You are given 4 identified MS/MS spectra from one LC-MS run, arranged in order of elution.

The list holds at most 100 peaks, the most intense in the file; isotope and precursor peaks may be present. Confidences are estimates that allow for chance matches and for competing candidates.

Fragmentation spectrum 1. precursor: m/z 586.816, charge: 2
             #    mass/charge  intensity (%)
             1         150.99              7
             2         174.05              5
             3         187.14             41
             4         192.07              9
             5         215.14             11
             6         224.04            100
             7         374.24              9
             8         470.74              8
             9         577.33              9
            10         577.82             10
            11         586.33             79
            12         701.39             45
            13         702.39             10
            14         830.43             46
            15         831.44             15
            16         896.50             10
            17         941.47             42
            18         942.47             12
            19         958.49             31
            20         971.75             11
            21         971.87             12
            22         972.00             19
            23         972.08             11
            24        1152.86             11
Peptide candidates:
#1 TLQEAQQNLK: highly likely
From protein: Acyl-CoA synthetase (SS50377_15002, V6LKT9)
What each peak is: 187.14: a2, 215.14: b2, 374.24: y3, 470.74: y8-H2O(2+), 577.82: p-H2O(2+), 701.39: y6, 702.39: y6+i, 830.43: y7, 831.44: y7+i, 941.47: y8-NH3, 942.47: y8-NH3+i, 958.49: y8

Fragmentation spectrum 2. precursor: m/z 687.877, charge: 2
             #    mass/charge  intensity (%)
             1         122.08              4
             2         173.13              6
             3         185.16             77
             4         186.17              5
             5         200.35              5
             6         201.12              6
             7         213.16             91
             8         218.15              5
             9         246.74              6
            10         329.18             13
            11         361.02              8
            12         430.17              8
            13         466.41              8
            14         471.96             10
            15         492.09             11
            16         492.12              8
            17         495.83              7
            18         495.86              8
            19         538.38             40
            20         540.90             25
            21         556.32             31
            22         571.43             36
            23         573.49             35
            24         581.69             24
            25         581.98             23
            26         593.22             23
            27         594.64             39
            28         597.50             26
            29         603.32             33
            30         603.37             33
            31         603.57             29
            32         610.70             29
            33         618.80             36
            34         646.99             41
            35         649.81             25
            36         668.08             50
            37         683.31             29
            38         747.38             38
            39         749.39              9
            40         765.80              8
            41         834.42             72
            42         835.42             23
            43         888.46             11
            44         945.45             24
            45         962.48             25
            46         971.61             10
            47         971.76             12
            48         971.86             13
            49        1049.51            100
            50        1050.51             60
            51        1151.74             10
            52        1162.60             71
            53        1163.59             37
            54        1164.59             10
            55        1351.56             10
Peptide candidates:
#1 VLLSQSGTEIEAK: almost certain
From protein: Uncharacterized protein (SS50377_17121, V6LF84)
What each peak is: 185.16: a2, 186.17: a2+i, 201.12: y2-NH3, 213.16: b2, 218.15: y2, 329.18: y3-H2O, 747.38: y7, 834.42: y8, 835.42: y8+i, 945.45: y9-NH3, 962.48: y9, 1049.51: y10, 1050.51: y10+i, 1162.60: y11, 1163.59: y11+i

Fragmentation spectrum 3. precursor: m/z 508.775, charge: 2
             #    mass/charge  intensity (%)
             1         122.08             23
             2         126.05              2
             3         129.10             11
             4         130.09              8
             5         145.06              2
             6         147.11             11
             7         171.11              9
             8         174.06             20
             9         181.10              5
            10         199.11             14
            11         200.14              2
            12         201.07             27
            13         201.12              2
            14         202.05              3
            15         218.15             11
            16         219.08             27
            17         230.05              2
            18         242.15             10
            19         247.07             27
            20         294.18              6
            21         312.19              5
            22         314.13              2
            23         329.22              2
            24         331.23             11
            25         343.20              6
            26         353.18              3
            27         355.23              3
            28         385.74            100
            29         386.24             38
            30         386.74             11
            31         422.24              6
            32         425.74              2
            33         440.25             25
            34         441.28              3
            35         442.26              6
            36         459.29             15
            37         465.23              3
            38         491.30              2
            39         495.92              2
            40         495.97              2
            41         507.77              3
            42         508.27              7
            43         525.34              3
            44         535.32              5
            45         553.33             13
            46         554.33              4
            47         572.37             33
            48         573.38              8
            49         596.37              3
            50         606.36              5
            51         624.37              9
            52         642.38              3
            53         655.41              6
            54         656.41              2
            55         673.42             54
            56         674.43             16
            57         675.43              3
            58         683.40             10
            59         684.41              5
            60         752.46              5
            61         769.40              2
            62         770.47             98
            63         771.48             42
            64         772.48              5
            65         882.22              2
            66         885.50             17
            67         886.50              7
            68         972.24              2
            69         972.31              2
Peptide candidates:
#1 MDPTLQLAK: almost certain
From protein: Beta adaptin (SS50377_16525, V6LGQ5)
What each peak is: 129.10: y1-H2O, 130.09: y1-NH3, 147.11: y1, 171.11: PT-CO internal, 181.10: PT-H2O internal, 199.11: PT internal, 200.14: y2-H2O, 201.12: y2-NH3, 218.15: y2, 219.08: a2, 242.15: LQ internal, 247.07: b2, 294.18: PTL-H2O internal, 312.19: PTL internal, 314.13: DPT internal, 331.23: y3, 343.20: TLQ internal, 355.23: LQL internal, 385.74: y7(2+), 386.24: y7(2+)+i, 386.74: y7(2+)+2i, 440.25: PTLQ internal, 441.28: y4-H2O, 442.26: y4-NH3, 459.29: y4, 553.33: PTLQL internal, 554.33: PTLQL internal+i, 572.37: y5, 573.38: y5+i, 624.37: PTLQLA internal, 655.41: y6-H2O, 656.41: y6-H2O+i, 673.42: y6, 674.43: y6+i, 675.43: y6+2i, 752.46: y7-H2O, 770.47: y7, 771.48: y7+i, 772.48: y7+2i, 885.50: y8, 886.50: y8+i

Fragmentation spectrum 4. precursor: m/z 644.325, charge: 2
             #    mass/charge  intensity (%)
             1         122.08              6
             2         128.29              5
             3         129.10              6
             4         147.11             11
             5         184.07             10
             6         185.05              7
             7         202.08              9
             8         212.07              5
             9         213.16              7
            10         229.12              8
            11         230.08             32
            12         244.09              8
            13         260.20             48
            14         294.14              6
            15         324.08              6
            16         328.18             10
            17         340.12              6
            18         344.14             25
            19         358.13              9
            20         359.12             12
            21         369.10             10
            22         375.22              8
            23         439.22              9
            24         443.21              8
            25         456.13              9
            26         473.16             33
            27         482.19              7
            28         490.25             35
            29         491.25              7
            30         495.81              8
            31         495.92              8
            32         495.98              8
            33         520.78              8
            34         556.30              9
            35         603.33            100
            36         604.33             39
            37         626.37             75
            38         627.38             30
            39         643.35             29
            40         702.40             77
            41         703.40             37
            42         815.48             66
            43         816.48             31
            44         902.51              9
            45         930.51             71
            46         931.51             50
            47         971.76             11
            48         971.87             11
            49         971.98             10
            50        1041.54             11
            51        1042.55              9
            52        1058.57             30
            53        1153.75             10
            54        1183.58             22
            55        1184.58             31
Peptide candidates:
#1 NDQDLVLDDIK: almost certain
From protein: Hsp88-like protein (SS50377_12298, V6LTM7)
What each peak is: 129.10: y1-H2O, 147.11: y1, 202.08: a2, 212.07: b2-H2O, 213.16: LV internal, 229.12: DL internal, 230.08: b2, 244.09: DQ internal, 260.20: y2, 328.18: DLV internal, 340.12: b3-H2O, 344.14: LDD internal, 358.13: b3, 359.12: DQD internal, 375.22: y3, 443.21: VLDD internal, 456.13: b4-NH3, 473.16: b4, 490.25: y4, 491.25: y4+i, 520.78: y9-H2O(2+), 603.33: y5, 604.33: y5+i, 702.40: y6, 703.40: y6+i, 815.48: y7, 816.48: y7+i, 930.51: y8, 931.51: y8+i, 1041.54: y9-NH3, 1042.55: y9-NH3+i, 1058.57: y9

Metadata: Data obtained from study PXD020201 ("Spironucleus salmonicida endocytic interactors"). The sample was prepared from Spironucleus salmonicida. The study looks at the endocytic system of Giardia lamblia and related metamonads, including clathrin heavy chain (CHC) and light chain across lineages. For Spironucleus salmonicida, HA-tagged CHC interactors were identified by native (non-cross-linked) co-immunoprecipitation, with co-IPs from non-transgenic wild-type parasites as controls. Sample details: extract: native anti-HA co-immunoprecipitation eluate. The digesting enzyme was trypsin. Measurements were performed with Orbitrap Fusion Lumos as the instrument.